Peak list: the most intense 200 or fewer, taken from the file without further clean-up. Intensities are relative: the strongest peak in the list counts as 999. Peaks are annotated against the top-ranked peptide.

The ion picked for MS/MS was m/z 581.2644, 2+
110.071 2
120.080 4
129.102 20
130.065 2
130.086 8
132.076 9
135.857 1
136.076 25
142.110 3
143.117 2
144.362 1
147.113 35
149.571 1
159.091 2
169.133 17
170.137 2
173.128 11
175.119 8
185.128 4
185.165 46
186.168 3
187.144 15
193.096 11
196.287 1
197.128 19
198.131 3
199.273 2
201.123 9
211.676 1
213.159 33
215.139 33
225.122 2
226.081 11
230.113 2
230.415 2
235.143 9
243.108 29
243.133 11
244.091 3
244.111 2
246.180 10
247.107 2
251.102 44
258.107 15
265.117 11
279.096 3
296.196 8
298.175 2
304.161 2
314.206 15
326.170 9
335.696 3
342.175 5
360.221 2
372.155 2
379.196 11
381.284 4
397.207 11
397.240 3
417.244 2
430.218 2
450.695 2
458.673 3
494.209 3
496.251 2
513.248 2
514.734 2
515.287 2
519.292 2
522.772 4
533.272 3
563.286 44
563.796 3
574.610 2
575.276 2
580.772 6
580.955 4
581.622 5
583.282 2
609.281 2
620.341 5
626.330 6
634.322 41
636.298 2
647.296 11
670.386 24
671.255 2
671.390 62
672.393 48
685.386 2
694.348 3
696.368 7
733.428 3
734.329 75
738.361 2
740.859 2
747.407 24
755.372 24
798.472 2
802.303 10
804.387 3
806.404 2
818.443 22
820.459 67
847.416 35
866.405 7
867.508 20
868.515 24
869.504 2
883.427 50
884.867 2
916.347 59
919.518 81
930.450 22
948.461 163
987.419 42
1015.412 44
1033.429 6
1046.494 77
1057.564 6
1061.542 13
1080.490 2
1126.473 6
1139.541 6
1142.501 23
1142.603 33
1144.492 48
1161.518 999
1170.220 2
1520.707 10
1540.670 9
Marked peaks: prec = 1161.518; y8 = 1046.494; b7 = 916.347; y7 = 883.427; a2 = 251.102; b8 = 1015.412; a8 = 987.419; y1 = 147.113; imm. Y = 136.076; y6 = 755.372; y1-H2O = 129.102; b6 = 802.303; y2 = 246.180; y1-NH3 = 130.086; y7-NH3 = 866.405; b2 = 279.096; y3 = 360.221
Match: DYQELMNVK with a sodium ion in place of a proton (+21.982 Da) (unlocalised)
Estimated confidence: weak
Measured neutral mass: 1160.514 Da

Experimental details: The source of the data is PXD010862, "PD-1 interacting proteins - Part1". Source species: Mus musculus. Recorded for this sample: material: CD4+ effector T cells; extract: Strep-Tactin affinity purification of PD-1 complexes. The proteins had been digested by trypsin. Measured on Orbitrap Fusion Lumos. Charge deconvolution was applied to those fragments whose charge was readable.